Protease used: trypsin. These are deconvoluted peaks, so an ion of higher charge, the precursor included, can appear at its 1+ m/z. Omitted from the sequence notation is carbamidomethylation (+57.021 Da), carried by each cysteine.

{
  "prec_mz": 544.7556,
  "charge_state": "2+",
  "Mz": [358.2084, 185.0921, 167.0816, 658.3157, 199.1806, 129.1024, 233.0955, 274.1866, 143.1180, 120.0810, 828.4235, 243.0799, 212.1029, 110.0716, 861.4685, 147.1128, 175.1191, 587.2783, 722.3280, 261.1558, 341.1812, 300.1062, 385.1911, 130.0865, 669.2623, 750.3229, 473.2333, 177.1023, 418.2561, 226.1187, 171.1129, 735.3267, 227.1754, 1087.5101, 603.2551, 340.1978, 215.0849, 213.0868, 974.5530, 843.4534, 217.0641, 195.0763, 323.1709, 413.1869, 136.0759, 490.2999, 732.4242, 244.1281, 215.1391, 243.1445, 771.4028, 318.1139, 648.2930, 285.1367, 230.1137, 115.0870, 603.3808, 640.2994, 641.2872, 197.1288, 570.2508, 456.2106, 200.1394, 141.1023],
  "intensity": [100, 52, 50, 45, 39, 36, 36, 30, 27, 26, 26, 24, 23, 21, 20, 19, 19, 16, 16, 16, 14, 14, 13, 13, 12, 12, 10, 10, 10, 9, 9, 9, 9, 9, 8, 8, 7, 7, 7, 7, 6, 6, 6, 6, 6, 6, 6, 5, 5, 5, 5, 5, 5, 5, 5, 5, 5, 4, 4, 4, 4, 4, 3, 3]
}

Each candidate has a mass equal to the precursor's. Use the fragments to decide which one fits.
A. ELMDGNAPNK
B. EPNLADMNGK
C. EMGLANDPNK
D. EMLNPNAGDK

Answer: C
Tally of matched b and y ions: 3 for A, 2 for B, 9 for C and 2 for D.

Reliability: 99%
Annotated peaks: 129.10 -> y1-H2O | 130.09 -> y1-NH3 | 147.11 -> y1 | 233.10 -> a2 | 243.08 -> b2-H2O | 243.14 -> y2-H2O | 244.13 -> y2-NH3 | 261.16 -> y2 | 285.14 -> y5-H2O(2+) | 318.11 -> b3 | 340.20 -> y3-H2O | 341.18 -> y3-NH3 | 358.21 -> y3 | 413.19 -> b4-H2O | 456.21 -> y4-NH3 | 473.23 -> y4 | 570.25 -> y5-NH3 | 587.28 -> y5 | 640.30 -> y6-H2O | 641.29 -> y6-NH3 | 658.32 -> y6 | 771.40 -> y7 | 828.42 -> y8